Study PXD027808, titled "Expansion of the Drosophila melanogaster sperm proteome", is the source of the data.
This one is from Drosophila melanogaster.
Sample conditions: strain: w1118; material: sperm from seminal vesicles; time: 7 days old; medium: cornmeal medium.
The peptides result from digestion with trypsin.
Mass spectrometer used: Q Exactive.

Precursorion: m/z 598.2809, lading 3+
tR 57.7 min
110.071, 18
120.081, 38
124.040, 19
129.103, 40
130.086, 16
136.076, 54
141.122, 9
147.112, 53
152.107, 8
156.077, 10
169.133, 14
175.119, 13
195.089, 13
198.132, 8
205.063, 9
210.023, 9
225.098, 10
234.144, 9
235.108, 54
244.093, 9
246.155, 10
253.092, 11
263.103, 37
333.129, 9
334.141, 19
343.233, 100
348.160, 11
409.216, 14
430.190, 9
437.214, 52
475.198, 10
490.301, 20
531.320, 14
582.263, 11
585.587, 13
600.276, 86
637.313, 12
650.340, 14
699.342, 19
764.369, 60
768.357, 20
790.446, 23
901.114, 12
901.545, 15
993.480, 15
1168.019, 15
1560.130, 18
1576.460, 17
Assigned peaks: y1 147.112, y3 343.233, y4 490.301, y5 650.340, y6 764.369, b2 253.092, b4 437.214, b5 600.276, b6 699.342, y1-H2O 129.103, y1-NH3 130.086, b5-H2O 582.263, b7-H2O 768.357, a2 225.098, a4 409.216, int. AY 235.108, int. NE 244.093, int. VSNE 430.190, imm(H) 110.071, imm(F) 120.081, imm(Y) 136.076
Candidate sequences:
#1 N[+0.9840]HIAYVSNENC[+57.0215]FPVK (prob. 98%)
Modifications: deamidation on N1 and carbamidomethylation on C11; Error: -2.3 ppm; Matched intensity: 66%; Bonds covered: 9 of 14; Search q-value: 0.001; Residues whose order the peaks leave open: N1-H2, I3-A4, S7-E9, P13-V14